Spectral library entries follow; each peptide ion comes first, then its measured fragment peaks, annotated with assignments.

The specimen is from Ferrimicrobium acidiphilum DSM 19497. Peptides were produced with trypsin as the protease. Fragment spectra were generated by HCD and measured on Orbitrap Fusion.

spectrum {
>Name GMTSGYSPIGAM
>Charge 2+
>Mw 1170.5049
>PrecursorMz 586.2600
(113.0709, 98)
(120.0807, 126)
(129.0650, 76) internal-GA
(132.1020, 165)
(133.0315, 161)
(136.0756, 121) imm. Y
(144.9015, 48)
(150.0583, 999) y1
(161.0749, 107) a2
(173.1281, 127)
(173.3843, 295)
(173.4038, 326)
(183.1487, 73)
(185.1631, 82)
(189.0692, 129) b2
(201.1232, 104)
(207.7379, 76)
(219.1344, 449)
(221.0955, 180) y2
(266.8180, 69)
(268.1645, 84) internal-PIG
(278.1159, 87) y3
(290.1167, 93) b3
(298.1772, 165) internal-SPI
(308.1263, 105) internal-SGY
(339.2050, 126) internal-PIGA
(355.2000, 157) internal-SPIG
(359.1386, 91) b4-H2O
(398.2419, 146)
(426.2373, 238)
(427.2333, 125)
(488.2571, 298) y5
(553.2193, 96)
(575.2876, 572) y6
(579.2277, 201) b6-H2O
(666.2573, 162) b7-H2O
(696.3149, 83)
(707.3970, 77)
(788.3958, 95)
(839.8837, 82)
(894.3972, 91) b9
(1003.5446, 93)
(1022.4722, 96) b11
}
Match confidence: very strong, 99%

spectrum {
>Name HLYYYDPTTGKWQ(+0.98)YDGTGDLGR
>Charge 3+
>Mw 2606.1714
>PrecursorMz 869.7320
(160.7635, 19)
(173.3813, 43)
(173.3993, 239)
(186.1247, 37) internal-GK
(223.1555, 184) a2
(251.1506, 403) b2
(327.1364, 22) internal-YY
(345.2257, 138) y3
(362.1722, 22)
(396.2049, 81) b3-H2O
(414.2147, 92) b3
(485.2725, 28) internal-PTTGK
(517.2782, 28) y5
(577.2780, 55) b4
(618.3243, 27) y6
(675.3444, 229) y7
(712.3503, 24) a5
(727.3438, 56) y13++
(740.3441, 65) b5
(762.9327, 25)
(763.3629, 41) b12++
(777.8616, 36) y14++
(778.3661, 43) y14++ M+1
(790.3735, 96) y8
(800.3998, 25)
(827.8848, 66) b13++
(855.3713, 406) b6
(858.0500, 35)
(863.7350, 99) parent-H2O+++
(876.9152, 628) y16++
(934.4308, 53) y17++
(934.9244, 76) y17++ M+1
(935.4135, 35)
(953.4368, 233) y9
(966.9255, 47) b15++
(967.4296, 84) b15++ M+1
(1015.9616, 61) y18++
(1016.4634, 123) y18++ M+1
(1035.4469, 25)
(1053.4648, 47) b8
(1078.4886, 35)
(1082.4777, 212) y10
(1097.4945, 143) y19++
(1097.9950, 224) y19++ M+1
(1131.9884, 68) b19++
(1138.5670, 40)
(1154.5249, 40) b9
(1170.0105, 34) y20-H2O++
(1170.5111, 56) y20-NH3++
(1179.0265, 545) y20++
(1179.5266, 999) b20-H2O++
(1211.5452, 45) b10
(1212.5244, 41)
(1235.5636, 127) y21++
(1236.0695, 269) y21++ M+1
(1237.0562, 50)
(1268.5547, 297) y11
(1339.6318, 35) b11
(1453.6727, 39) y13
(1752.8060, 46) y16
}
Match confidence: very strong, 99%

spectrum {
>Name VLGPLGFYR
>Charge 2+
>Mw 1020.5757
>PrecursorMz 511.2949
(102.1438, 79)
(121.3778, 93)
(128.0955, 96)
(134.7648, 90)
(144.3836, 105)
(146.9806, 110)
(158.8669, 111)
(173.4081, 258)
(175.1176, 158) y1
(185.1649, 320) a2
(199.1808, 314)
(213.1610, 143) b2
(217.1369, 171)
(314.9642, 130)
(376.7086, 141) y6++
(377.2087, 175)
(467.6698, 141)
(542.2755, 316) y4
(655.3596, 318) y5
(730.3931, 425)
(752.4027, 188)
(794.3900, 380)
(809.4347, 999) y7
(922.5207, 164) y8
}
Match confidence: very strong, 99%